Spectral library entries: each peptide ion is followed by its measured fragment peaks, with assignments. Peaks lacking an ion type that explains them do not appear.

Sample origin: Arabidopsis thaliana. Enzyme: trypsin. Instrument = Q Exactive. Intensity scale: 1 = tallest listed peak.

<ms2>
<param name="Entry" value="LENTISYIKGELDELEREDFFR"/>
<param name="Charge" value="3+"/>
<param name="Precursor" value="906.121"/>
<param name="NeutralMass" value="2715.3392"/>
<mass>215.138 216.097 243.135 251.102 345.139 357.177 435.220 440.213 458.225 469.254 553.302 584.285 620.801 825.411 825.746 827.891 868.431 891.935 900.121 900.449 948.476 1030.012 1073.526 1130.071 1180.592 1237.619</mass>
<intensity>0.180 0.031 0.217 0.031 0.031 0.052 0.037 0.162 0.174 0.295 0.047 0.041 0.167 0.057 0.114 0.278 0.126 0.278 0.055 0.119 0.282 0.328 1.000 0.321 0.168 0.234</intensity>
<assignment>"a2" "int(NT)" "b2" "int(SY)" "int(ENT)" "b3" "y6++" "b4-H2O" "b4" "y3" "b5-H2O" "y4" "y9++" "y20+++" "y20+++ isotope" "y13++" "y21+++" "y14++" "p-H2O+++" "p-NH3+++" "y15++" "y16++" "y17++" "y18++" "y19++" "y20++"</assignment>
</ms2>
Confidence: 99%

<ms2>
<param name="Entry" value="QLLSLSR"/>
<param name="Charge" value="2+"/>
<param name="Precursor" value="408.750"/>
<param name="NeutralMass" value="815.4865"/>
<mass>84.045 86.097 101.071 173.129 175.119 201.124 214.155 224.139 225.122 242.149 245.124 262.151 337.224 355.235 375.234 399.745 444.259 462.266 557.343 575.350</mass>
<intensity>0.052 1.000 0.066 0.053 0.117 0.049 0.235 0.186 0.025 0.046 0.051 0.135 0.021 0.016 0.129 0.550 0.021 0.508 0.017 0.408</intensity>
<assignment>"Imm-Q-NH3" "Imm-L/I" "a1" "int(LS-CO)" "y1" "int(LS)" "a2" "b2-H2O" "b2-NH3" "b2" "y2-NH3" "y2" "b3-H2O" "b3" "y3" "p-H2O++" "y4-H2O" "y4" "y5-H2O" "y5"</assignment>
</ms2>
Confidence: 95%

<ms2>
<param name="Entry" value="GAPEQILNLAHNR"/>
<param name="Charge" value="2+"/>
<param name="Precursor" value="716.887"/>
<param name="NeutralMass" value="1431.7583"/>
<mass>101.071 102.055 110.072 129.066 175.119 199.107 226.118 227.102 228.134 289.163 327.166 355.161 426.219 455.221 468.248 483.219 497.257 531.300 539.810 568.310 581.327 596.304 604.324 610.339 644.340 652.857 695.369 708.366 724.387 837.468 950.553 1078.615 1207.644</mass>
<intensity>0.104 0.033 0.031 0.046 0.161 0.209 0.092 0.311 0.030 0.114 0.044 0.510 0.242 0.037 0.202 0.057 0.276 0.047 0.058 0.040 0.038 0.041 0.037 0.186 0.200 1.000 0.047 0.059 0.447 0.805 0.379 0.363 0.160</intensity>
<assignment>"a2" "Imm-E" "Imm-H" "b2" "y1" "int(PE-CO)" "b3" "int(PE)" "int(LN)" "y2" "a4" "b4" "y3" "a5" "int(PEQI)" "b5" "y4" "y9-NH3++" "y9++" "a6" "int(PEQIL)" "b6" "y10++" "y5" "y11-NH3++" "y11++" "int(PEQILN)" "p-NH3++" "y6" "y7" "y8" "y9" "y10"</assignment>
</ms2>
Confidence: 99%